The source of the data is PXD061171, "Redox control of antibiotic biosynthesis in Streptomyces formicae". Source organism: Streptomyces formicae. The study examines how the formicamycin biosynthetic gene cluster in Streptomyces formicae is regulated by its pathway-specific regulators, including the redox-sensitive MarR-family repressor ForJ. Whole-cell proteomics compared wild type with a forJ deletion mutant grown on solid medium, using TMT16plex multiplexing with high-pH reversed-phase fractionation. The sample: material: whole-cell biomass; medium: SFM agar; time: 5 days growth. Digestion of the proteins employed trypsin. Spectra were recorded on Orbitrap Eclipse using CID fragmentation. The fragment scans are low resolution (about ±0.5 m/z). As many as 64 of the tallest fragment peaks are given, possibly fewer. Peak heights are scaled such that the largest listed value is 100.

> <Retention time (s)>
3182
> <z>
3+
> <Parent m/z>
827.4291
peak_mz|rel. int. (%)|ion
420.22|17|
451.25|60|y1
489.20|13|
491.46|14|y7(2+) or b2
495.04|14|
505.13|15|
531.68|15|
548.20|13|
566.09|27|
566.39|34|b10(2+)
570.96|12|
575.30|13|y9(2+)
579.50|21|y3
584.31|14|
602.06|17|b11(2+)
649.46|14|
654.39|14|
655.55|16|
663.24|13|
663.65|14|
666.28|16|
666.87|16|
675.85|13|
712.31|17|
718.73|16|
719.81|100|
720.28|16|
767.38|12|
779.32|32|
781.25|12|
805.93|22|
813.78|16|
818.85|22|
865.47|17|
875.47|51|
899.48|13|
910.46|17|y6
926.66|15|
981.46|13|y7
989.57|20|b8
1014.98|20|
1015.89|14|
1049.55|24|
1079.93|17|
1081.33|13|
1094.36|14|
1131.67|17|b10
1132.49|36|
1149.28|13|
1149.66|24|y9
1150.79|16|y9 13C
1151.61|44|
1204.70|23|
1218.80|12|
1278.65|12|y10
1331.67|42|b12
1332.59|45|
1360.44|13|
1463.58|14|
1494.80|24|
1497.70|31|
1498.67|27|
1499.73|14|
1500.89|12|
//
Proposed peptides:
1. (tmtpro)-SVPGSDAAAAAEPAAESDGAK(tmtpro), probability 0.99
Elemental formula: C92[13C]14H172N24[15N]4O39 | Monoisotopic mass: 2479.2688 Da | Mass error: -1.3 ppm | Share of listed intensity explained: 24% | Bonds covered: 8 of 20 | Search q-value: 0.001 | Order taken from the database: S1-A8, P13-A14, E16-D18, G19-A20